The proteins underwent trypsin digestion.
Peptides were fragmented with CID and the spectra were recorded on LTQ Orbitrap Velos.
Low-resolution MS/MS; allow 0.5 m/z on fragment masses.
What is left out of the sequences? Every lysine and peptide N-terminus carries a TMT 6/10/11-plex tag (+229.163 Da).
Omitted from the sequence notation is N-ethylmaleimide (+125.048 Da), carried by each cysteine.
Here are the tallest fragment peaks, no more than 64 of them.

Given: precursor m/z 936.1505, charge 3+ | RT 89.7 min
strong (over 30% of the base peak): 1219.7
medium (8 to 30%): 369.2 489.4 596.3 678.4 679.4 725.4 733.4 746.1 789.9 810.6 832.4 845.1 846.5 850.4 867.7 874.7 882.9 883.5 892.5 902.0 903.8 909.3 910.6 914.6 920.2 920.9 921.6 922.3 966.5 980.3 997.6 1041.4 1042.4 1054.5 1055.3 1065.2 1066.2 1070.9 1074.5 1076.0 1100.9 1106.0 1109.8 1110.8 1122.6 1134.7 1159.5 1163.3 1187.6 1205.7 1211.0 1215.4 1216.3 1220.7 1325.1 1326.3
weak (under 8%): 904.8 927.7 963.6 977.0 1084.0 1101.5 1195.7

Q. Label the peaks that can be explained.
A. 369.2 [y(3)], 596.3 [y(6)], 733.4 [y(7)], 846.5 [y(8)], 1074.5 [y(9)], 1187.6 [y(10)], 725.4 [y(12)^2], 882.9 [y(15)^2], 1065.2 [y(19)^2], 678.4 [b(4)], 832.4 [b(6)], 810.6 [b(13)^2], 1106.0 [b(17)^2], 1134.7 [b(18)^2], 1163.3 [b(19)^2], 1219.7 [b(20)^2], 1101.5 [a(9)]

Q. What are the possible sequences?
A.
- TFAEPGPISNNDFLCIHGGIPPR (confident, 99%)

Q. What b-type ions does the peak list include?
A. b4, b6, b13, b17, b18, b19 and b20.

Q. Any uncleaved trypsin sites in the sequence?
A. Count: 0.

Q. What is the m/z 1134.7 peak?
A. That peak, m/z 1134.7, is b(18)^2: the first 18 residues (TFAEPGPISNNDFLCIHG), charge 2+.